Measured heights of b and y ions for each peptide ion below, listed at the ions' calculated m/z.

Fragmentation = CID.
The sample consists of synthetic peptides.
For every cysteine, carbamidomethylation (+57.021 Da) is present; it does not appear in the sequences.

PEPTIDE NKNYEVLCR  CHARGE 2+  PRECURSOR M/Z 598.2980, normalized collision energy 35
```text
[175.1190 1] "y1+"
[243.1452 14] "b2+"
[260.6294 1] "b4++"
[274.1547 1] "y4++"
[325.1506 1] "b5++"
[335.1496 9] "y2+"
[357.1881 9] "b3+"
[374.6848 1] "b6++"
[420.2076 1] "y6++"
[431.2269 1] "b7++"
[448.2337 19] "y3+"
[477.2291 1] "y7++"
[511.2422 1] "b8++"
[520.2514 7] "b4+"
[541.2766 27] "y8++"
[547.3021 32] "y4+"
[649.2940 6] "b5+"
[676.3447 36] "y5+"
[748.3624 6] "b6+"
[839.4080 63] "y6+"
[861.4465 4] "b7+"
[953.4509 100] "y7+"
[1021.4772 3] "b8+"
[1081.5459 1] "y8+"
```

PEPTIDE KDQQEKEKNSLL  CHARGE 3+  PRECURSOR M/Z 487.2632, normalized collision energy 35
```text
[244.1292 4] "b2+"
[245.1860 3] "y2+"
[250.6268 1] "b4++"
[315.1481 2] "b5++"
[332.2180 1] "y3+"
[352.2029 1] "y6++"
[372.1878 2] "b3+"
[379.1956 1] "b6++"
[416.2504 4] "y7++"
[443.7169 22] "b7++"
[446.2609 1] "y4+"
[480.7717 8] "y8++"
[500.2463 2] "b4+"
[507.7644 6] "b8++"
[544.8010 1] "y9++"
[564.7858 8] "b9++"
[574.3559 4] "y5+"
[608.3018 17] "b10++"
[608.8303 17] "y10++"
[629.2889 6] "b5+"
[664.8439 100] "b11++"
[666.3437 57] "y11++"
[703.3985 7] "y6+"
[757.3839 2] "b6+"
[831.4935 1] "y7+"
[886.4265 1] "b7+"
[960.5360 1] "y8+"
[1014.5214 1] "b8+"
[1088.5946 1] "y9+"
[1128.5643 1] "b9+"
```

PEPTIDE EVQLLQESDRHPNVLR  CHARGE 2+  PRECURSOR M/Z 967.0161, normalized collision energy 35
```text
[288.2030 1] "y2+"
[357.1768 5] "b3+"
[387.2714 3] "y3+"
[470.2609 7] "b4+"
[501.3144 2] "y4+"
[547.2967 5] "y9++"
[583.3450 10] "b5+"
[598.3671 33] "y5+"
[611.8180 1] "y10++"
[668.3362 3] "b11++"
[675.8473 3] "y11++"
[711.4036 6] "b6+"
[716.8626 1] "b12++"
[732.3893 5] "y12++"
[735.4260 65] "y6+"
[773.8840 11] "b13++"
[788.9313 6] "y13++"
[823.4183 15] "b14++"
[840.4462 9] "b7+"
[852.9606 3] "y14++"
[879.9603 11] "b15++"
[891.5272 100] "y7+"
[902.4948 43] "y15++"
[927.4782 5] "b8+"
[1006.5541 1] "y8+"
[1042.5051 8] "b9+"
[1093.5861 6] "y9+"
[1198.6062 20] "b10+"
[1222.6287 1] "y10+"
[1335.6652 19] "b11+"
[1350.6873 1] "y11+"
[1432.7179 1] "b12+"
[1463.7714 1] "y12+"
[1546.7609 2] "b13+"
[1576.8555 1] "y13+"
[1645.8292 2] "b14+"
[1758.9133 14] "b15+"
```

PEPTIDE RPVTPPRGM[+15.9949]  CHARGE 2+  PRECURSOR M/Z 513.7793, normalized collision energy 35
```text
[166.0532 5] "y1+"
[223.0747 11] "y2+"
[254.1611 11] "b2+"
[276.1686 3] "b5++"
[287.1443 2] "y5++"
[337.6682 3] "y6++"
[353.2296 16] "b3+"
[379.1758 1] "y3+"
[387.2024 1] "y7++"
[402.7456 86] "b7++"
[431.2563 48] "b8++"
[454.2773 57] "b4+"
[476.2286 4] "y4+"
[551.3300 4] "b5+"
[573.2814 27] "y5+"
[648.3828 6] "b6+"
[674.3290 19] "y6+"
[773.3975 9] "y7+"
[804.4839 5] "b7+"
[861.5054 6] "b8+"
[870.4502 100] "y8+"
```

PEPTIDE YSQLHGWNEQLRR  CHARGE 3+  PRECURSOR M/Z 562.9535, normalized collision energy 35
```text
[166.1137 1] "y2++"
[175.1190 4] "y1+"
[222.6557 1] "y3++"
[251.1026 5] "b2+"
[286.6850 5] "y4++"
[315.1557 1] "b5++"
[331.2201 1] "y2+"
[351.2063 1] "y5++"
[379.1612 8] "b3+"
[408.2278 3] "y6++"
[436.7061 3] "b7++"
[444.3041 2] "y3+"
[492.2453 8] "b4+"
[501.2674 8] "y7++"
[529.7781 100] "y8++"
[558.2489 1] "b9++"
[572.3627 2] "y4+"
[598.3076 86] "y9++"
[622.2782 1] "b10++"
[629.3042 13] "b5+"
[654.8496 87] "y10++"
[686.3256 2] "b6+"
[701.4053 3] "y5+"
[718.8789 66] "y11++"
[756.8707 6] "b12++"
[762.3950 46] "y12++"
[815.4482 1] "y6+"
[872.4050 1] "b7+"
[986.4479 1] "b8+"
[1001.5275 1] "y7+"
[1115.4905 1] "b9+"
[1243.5491 1] "b10+"
[1356.6332 1] "b11+"
```

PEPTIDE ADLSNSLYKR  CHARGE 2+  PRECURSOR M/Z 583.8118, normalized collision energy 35
```text
[175.1190 2] "y1+"
[187.0713 1] "b2+"
[300.1554 1] "b3+"
[303.2139 3] "y2+"
[333.7003 1] "y5++"
[387.1874 1] "b4+"
[390.7218 3] "y6++"
[434.2378 11] "y7++"
[466.2773 9] "y3+"
[490.7798 100] "y8++"
[501.2303 1] "b5+"
[548.2933 8] "y9++"
[579.3613 4] "y4+"
[588.2624 1] "b6+"
[666.3933 10] "y5+"
[701.3464 1] "b7+"
[780.4363 10] "y6+"
[864.4098 1] "b8+"
[867.4683 14] "y7+"
[980.5524 3] "y8+"
[992.5048 1] "b9+"
[1095.5793 1] "y9+"
```